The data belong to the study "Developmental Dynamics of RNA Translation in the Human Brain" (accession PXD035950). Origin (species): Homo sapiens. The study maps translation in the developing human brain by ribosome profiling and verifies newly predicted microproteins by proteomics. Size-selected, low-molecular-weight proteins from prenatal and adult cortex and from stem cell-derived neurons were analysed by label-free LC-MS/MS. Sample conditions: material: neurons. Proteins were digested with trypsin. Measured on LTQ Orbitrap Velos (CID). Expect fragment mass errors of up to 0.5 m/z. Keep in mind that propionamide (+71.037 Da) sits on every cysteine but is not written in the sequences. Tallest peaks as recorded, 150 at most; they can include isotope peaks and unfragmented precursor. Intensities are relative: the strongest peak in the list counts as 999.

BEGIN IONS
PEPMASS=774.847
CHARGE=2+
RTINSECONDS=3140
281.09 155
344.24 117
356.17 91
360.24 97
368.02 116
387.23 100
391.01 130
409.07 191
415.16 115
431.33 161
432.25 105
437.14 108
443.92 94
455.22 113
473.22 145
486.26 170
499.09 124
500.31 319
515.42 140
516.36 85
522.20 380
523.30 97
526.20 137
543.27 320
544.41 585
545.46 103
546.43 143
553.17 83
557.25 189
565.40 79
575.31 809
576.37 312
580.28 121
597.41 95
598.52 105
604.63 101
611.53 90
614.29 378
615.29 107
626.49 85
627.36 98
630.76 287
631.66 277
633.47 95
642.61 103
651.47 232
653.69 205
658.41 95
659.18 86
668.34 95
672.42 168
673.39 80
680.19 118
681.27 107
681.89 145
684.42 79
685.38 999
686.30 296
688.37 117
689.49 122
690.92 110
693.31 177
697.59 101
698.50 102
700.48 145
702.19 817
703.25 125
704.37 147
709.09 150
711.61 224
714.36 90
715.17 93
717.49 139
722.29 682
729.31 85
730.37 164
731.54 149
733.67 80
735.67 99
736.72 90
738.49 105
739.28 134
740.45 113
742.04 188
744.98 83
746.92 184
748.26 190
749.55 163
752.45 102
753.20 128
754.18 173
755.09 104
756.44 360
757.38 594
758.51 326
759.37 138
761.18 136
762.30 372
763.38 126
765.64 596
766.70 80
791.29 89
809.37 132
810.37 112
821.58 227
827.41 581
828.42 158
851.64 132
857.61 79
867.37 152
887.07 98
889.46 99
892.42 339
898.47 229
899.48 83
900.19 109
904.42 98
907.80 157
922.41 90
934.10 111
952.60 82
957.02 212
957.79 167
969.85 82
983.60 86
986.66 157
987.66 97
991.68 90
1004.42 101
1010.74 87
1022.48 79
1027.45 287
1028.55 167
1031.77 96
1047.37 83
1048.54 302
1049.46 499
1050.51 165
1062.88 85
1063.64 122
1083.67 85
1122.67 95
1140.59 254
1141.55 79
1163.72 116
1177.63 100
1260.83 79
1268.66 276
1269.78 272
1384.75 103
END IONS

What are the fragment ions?
281.09 y2 +DM(+15.99), 409.07 y3 +Q, 522.20 y4 +L, 722.29 y6 +AE, 1049.46 y9 +PTE, 500.31 b5, 827.41 b8 +PTE, 898.47 b9 +A, 1027.45 b10 +E, 1140.59 b11 +L, 1268.66 b12 +Q, 580.28 b6-NH3, 809.37 b8-H2O, 765.64 parent-H2O^2, 523.30 y4 iso1, 828.42 b8 iso1, 899.48 b9 iso1, 1028.55 b10 iso1, 1050.51 y9 iso1, 1141.55 b11 iso1, 1269.78 b12 iso1

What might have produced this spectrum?
SLGQNPTEAELQDM(+15.99)
Probability correct: 99%
Next best: none

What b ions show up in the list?
b5, b8, b9, b10, b11 and b12.

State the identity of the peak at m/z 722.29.
The ion y6 gives the peak at m/z 722.29; it corresponds to the last 6 residues (AELQDM), charge 1+.